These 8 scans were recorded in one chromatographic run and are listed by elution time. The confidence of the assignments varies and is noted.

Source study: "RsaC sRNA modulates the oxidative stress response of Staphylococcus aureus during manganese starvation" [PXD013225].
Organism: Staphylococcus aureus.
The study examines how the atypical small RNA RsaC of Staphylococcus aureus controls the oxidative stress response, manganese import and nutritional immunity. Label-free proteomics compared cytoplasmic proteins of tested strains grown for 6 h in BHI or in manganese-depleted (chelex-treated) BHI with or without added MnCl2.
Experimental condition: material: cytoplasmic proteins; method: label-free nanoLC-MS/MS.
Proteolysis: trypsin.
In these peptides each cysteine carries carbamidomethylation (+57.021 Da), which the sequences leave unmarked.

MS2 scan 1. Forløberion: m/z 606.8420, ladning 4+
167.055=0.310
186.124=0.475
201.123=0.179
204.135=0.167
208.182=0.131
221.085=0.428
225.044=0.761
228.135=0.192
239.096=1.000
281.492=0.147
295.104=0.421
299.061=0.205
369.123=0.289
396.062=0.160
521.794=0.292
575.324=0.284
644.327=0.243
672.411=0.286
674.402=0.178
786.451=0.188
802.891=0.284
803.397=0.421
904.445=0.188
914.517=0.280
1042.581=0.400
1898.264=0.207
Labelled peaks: -
Top candidate: no confident match

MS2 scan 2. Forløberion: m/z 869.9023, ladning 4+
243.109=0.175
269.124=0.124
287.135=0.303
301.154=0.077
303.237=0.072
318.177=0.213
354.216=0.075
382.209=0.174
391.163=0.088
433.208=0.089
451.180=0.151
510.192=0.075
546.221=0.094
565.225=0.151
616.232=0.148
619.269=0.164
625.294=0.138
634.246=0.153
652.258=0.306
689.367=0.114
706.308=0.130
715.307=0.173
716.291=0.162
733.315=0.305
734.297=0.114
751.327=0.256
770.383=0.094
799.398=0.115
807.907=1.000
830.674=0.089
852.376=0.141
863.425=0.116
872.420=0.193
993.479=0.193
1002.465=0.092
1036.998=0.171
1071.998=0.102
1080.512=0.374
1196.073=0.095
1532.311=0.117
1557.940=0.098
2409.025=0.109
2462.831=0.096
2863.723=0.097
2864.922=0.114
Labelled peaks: -
Top candidate: not identified

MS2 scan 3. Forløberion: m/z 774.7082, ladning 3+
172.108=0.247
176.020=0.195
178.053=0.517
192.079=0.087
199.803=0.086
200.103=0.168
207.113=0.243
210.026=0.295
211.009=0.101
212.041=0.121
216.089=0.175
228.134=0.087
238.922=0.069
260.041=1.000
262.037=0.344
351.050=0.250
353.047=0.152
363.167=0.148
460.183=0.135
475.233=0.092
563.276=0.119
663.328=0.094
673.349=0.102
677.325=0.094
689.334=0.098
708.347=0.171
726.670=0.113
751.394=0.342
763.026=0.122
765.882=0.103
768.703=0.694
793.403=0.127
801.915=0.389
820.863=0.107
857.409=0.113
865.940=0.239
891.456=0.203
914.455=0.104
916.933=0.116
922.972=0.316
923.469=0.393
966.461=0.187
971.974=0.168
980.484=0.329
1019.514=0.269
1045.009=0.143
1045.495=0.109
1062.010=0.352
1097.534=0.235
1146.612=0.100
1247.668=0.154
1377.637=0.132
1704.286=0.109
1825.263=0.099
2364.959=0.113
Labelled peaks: -
Top candidate: no peptide assigned

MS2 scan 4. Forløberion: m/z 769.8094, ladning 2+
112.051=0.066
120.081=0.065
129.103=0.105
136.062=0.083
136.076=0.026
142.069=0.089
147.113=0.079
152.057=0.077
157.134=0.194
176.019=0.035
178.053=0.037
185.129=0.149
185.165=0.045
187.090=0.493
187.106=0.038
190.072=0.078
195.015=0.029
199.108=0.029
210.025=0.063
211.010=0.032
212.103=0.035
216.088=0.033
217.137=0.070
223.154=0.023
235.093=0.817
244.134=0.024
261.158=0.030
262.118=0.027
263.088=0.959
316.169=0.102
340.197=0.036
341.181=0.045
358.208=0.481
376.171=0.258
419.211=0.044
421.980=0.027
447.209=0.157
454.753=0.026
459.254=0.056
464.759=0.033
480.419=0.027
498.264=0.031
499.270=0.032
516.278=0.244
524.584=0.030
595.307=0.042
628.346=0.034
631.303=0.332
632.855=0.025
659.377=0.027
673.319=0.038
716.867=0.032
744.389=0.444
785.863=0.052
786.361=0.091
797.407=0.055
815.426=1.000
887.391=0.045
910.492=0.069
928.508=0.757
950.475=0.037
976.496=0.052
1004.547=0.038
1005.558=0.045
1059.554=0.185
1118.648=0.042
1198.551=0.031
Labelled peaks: -
Top candidate: unidentified

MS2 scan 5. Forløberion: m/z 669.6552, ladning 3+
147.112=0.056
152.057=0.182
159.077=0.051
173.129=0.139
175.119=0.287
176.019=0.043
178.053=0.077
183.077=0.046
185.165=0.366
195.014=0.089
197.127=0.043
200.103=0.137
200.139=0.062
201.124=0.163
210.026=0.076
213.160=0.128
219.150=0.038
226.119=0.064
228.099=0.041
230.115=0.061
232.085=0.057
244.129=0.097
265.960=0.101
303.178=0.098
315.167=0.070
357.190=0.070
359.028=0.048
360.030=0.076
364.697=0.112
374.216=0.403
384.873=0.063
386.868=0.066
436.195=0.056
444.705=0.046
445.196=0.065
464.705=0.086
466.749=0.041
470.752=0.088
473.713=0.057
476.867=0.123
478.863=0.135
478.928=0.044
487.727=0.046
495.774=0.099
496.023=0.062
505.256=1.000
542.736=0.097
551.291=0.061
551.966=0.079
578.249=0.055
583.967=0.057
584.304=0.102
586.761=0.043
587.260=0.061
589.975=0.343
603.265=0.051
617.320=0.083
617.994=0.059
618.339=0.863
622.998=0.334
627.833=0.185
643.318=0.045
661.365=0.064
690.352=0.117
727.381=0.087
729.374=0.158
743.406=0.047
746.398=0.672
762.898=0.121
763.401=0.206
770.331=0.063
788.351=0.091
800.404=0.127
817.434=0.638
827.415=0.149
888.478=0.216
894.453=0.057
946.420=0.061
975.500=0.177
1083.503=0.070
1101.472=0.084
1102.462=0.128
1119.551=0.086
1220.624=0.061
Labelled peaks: -
Top candidate: no reliable match

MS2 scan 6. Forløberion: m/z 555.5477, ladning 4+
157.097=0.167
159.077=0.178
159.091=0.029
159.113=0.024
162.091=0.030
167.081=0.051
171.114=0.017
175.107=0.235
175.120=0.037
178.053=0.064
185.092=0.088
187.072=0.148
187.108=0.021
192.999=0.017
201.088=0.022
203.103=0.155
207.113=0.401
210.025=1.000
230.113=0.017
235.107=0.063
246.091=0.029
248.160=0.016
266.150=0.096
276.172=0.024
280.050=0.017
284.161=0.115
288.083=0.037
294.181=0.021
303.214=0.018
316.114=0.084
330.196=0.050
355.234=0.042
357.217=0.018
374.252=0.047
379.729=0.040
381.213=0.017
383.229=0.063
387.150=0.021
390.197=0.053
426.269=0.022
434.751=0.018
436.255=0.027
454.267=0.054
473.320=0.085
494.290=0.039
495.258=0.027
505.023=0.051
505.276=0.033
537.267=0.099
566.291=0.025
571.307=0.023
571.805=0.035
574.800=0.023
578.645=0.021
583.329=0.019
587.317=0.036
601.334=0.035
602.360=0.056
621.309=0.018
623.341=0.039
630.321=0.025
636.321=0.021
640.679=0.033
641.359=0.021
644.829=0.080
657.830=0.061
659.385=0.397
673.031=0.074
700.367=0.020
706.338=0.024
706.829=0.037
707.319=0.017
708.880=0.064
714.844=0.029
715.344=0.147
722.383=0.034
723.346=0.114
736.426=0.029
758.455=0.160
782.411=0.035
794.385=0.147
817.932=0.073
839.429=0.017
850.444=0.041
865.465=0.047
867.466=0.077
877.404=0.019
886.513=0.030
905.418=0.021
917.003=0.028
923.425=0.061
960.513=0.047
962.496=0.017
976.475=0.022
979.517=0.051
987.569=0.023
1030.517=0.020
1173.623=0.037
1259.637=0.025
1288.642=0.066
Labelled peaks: -
Top candidate: unassigned

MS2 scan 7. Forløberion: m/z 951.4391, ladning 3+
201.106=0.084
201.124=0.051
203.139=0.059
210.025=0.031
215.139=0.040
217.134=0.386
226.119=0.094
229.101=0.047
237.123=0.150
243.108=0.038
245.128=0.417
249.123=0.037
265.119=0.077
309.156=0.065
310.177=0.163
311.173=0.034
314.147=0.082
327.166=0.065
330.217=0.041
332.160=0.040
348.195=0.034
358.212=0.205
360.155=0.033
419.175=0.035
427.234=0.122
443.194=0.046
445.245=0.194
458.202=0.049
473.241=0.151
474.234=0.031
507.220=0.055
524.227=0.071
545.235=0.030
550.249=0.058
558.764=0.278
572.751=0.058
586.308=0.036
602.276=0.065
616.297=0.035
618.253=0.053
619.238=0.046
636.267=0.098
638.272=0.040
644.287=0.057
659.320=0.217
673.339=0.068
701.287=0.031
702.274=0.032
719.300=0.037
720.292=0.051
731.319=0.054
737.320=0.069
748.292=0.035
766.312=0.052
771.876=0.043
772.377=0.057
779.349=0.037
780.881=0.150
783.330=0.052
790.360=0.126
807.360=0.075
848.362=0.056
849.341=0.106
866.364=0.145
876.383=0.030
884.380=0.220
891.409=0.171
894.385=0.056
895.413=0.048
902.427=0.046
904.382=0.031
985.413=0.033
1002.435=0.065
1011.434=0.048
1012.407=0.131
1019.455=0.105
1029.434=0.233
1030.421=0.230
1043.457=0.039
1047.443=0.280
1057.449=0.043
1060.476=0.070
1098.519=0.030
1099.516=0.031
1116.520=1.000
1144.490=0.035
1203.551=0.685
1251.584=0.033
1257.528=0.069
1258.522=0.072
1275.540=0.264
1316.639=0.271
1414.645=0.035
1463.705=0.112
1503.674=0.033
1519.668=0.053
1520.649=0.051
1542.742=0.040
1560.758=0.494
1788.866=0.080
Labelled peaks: -
Top candidate: unassigned

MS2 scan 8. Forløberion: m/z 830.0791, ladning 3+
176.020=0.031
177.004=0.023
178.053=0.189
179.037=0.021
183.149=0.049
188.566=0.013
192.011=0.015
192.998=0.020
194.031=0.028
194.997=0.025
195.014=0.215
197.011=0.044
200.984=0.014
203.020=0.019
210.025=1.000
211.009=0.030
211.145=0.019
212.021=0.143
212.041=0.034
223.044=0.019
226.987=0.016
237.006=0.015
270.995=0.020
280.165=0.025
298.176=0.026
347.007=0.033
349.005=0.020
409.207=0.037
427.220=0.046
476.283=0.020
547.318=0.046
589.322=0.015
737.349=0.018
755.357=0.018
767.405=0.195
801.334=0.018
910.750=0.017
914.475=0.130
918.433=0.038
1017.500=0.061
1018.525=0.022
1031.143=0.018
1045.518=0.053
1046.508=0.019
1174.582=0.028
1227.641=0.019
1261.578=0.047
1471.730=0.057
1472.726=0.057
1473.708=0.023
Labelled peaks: -
Top candidate: no confident match